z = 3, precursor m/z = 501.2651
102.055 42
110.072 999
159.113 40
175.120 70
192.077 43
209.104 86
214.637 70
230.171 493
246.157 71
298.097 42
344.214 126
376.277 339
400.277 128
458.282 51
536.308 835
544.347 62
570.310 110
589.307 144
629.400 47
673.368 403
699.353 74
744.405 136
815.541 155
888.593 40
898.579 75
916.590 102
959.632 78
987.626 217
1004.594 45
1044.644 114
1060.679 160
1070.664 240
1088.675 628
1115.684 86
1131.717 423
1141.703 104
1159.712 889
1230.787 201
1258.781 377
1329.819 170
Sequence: [+229.1629]-GGPEETITQQGR (probable)
Modifications: a TMT 6/10/11-plex tag on the N-terminus; Molecular formula: C59[13C]4H105N18[15N]O23; Theoretical neutral mass: 1500.7735 Da; Precursor mass error: -0.0 ppm; Intensity explained: 12%; Backbone bonds with an ion: 5 of 11; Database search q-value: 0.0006; Taxon: Homo sapiens; Neutral mass: 1500.773 Da; Residues the ladder does not order: G1-G2, P3-E4, T6-I7, T8-G11
Peak annotations: 102.055 (imm. E), 175.120 (y1), 230.171 (intact tag), 344.214 (b2), 570.310 (b4), 589.307 (y5), 699.353 (b5)

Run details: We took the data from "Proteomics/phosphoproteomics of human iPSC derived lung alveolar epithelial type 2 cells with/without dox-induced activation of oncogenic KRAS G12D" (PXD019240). The sample derives from Homo sapiens. Enzyme: trypsin. Analysis was carried out on Q Exactive HF-X. Note that fragments of known charge are reported as if singly charged.